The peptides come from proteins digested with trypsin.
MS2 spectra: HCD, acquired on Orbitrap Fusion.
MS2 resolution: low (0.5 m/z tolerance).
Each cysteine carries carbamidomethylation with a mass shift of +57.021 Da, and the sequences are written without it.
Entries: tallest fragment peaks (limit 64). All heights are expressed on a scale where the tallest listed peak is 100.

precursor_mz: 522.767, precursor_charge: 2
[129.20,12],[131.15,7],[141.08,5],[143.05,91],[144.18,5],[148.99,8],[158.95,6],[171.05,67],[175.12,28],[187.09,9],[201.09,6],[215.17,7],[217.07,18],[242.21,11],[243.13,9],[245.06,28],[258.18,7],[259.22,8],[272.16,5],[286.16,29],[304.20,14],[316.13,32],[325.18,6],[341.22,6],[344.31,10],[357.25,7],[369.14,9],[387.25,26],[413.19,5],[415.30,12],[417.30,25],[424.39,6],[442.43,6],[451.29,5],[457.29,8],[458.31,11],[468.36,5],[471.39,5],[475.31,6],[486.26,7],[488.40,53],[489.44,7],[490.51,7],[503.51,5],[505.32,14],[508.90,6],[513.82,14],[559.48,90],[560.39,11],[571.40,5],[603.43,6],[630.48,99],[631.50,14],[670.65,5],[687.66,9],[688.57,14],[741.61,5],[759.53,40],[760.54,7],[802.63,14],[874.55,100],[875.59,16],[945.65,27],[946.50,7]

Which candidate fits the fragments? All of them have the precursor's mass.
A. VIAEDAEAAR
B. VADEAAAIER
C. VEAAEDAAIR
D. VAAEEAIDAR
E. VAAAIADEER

B; VADEAAAIER.

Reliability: 90%
Ion assignments:
874.55,y8
630.48,y6
143.05,a2
559.48,y5
171.05,b2
488.40,y4
759.53,y7
316.13,y6(2+)
286.16,b3
175.12,y1
945.65,y9
387.25,a4
417.30,y3
875.59,y8 iso1
304.20,y2
513.82,precursor-H2O(2+)
631.50,y6 iso1
415.30,b4
560.39,y5 iso1
458.31,a5
486.26,b5
489.44,y4 iso1
258.18,a3
760.54,y7 iso1
946.50,y9 iso1
471.39,y4-NH3
468.36,b5-H2O